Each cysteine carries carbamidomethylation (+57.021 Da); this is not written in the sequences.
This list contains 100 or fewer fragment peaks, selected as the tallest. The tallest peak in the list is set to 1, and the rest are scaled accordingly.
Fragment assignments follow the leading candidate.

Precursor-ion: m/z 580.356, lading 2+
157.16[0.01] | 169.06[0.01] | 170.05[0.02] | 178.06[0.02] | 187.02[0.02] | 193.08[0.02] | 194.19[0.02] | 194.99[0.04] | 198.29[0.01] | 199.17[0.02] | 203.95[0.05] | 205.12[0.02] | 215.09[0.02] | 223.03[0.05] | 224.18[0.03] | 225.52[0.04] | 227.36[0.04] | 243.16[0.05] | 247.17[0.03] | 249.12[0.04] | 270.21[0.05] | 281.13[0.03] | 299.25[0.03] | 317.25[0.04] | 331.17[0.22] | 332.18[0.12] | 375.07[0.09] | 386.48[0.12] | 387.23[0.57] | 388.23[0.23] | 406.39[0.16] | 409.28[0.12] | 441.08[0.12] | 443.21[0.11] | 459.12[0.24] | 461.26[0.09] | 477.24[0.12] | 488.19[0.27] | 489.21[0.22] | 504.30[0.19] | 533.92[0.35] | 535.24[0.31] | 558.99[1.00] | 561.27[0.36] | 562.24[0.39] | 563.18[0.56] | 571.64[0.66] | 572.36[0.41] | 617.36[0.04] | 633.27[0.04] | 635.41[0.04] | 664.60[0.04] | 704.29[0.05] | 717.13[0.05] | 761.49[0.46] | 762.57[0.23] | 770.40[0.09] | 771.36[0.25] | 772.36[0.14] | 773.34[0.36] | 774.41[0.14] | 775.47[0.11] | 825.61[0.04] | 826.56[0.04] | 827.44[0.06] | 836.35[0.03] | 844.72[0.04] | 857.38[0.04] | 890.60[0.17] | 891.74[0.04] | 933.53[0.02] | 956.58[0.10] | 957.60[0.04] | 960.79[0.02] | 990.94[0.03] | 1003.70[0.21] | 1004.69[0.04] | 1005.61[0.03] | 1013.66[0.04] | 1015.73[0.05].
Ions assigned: 203.95 (y(2)); 375.07 (y(3)); 488.19 (y(4)); 844.72 (y(7)); 956.58 (b(8)); 1013.66 (b(9)); 187.02 (y(2)-NH3); 826.56 (y(7)-H2O); 827.44 (y(7)-NH3); 571.64 (p-H2O^2)
Interpretation: TTLDKLLK[Carbamyl]GK
Probability correct: 85%
Elemental formula: C51H94N14O16
Calculated mass: 1158.6972 Da
Share of listed intensity explained: 13%
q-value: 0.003

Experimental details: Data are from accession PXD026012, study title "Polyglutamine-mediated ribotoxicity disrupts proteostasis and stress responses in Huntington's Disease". Organisms in this study: Homo sapiens and Mus musculus. The study asks how polyglutamine-expanded huntingtin disrupts translation, leading to ribosome pausing, collisions and eIF5A depletion in Huntington's disease models. Proteomics was done on isolated polysomes, including RNase-digested polysomes, and on detergent-resistant aggregate fractions from HD mouse brain and cultured cells. Experimental condition: method: CID, ion trap MS/MS peak list (MaxQuant). Cleavage enzyme: trypsin. Expect fragment mass errors of up to 0.5 m/z.